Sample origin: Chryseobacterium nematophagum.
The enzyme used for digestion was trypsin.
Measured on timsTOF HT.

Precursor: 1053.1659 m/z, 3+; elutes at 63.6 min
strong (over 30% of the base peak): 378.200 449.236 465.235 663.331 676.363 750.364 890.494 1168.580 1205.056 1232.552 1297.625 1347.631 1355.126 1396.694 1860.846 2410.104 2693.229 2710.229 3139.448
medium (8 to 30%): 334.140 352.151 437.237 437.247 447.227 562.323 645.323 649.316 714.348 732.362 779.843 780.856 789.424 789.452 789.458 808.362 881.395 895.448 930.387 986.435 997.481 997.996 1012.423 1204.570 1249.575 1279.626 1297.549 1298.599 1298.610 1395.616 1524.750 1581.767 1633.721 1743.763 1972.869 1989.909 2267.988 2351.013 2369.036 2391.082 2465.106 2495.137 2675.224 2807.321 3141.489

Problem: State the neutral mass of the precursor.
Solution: 3156.476 Da, calculated as (m/z − 1.00728) × 3.

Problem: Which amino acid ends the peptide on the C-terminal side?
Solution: Lysine, symbol K.

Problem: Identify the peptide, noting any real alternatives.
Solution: YSTLPTSPC(cam)GTFTYGQVEDYTINIASSGK (confidence 99%)

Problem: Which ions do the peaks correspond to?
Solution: b(3)-H2O (334.140); b(3) (352.151); y(4) (378.200); y(9)-NH3²⁺ (437.237); b(4)-H2O (447.227); y(5) (449.236); b(4) (465.235); y(6) (562.323); b(6)-H2O (645.323); y(12)²⁺ (649.316); b(6) (663.331); y(7) (676.363); b(7)-H2O (732.362); b(7) (750.364); y(8) (789.452); y(9) (890.494); y(11) (1168.580); y(22)²⁺ (1204.570); y(12)-H2O (1279.626); y(12) (1297.625); y(24)²⁺ (1298.599); b(13)-H2O (1395.616); y(13) (1396.694); y(14) (1524.750); y(15) (1581.767); b(15) (1633.721); b(16)-H2O (1743.763); b(17) (1860.846); b(18)-NH3 (1972.869); b(18) (1989.909); b(20) (2267.988); b(21)-H2O (2351.013); b(21) (2369.036); y(22)-NH3 (2391.082); b(22)-NH3 (2465.106); y(23) (2495.137); y(25)-H2O (2675.224); y(25) (2693.229)

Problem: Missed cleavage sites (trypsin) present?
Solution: Missed sites: 0.

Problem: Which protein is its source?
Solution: T9SS C-terminal target domain-containing protein (D1632_11050, A0A3M7LD22), residues 867 to 895; it is shared, with other genes numbering 1.

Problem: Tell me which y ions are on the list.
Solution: y4, y5, y6, y7, y8, y9, y11, y12, y13, y14, y15, y22, y23, y24 and y25.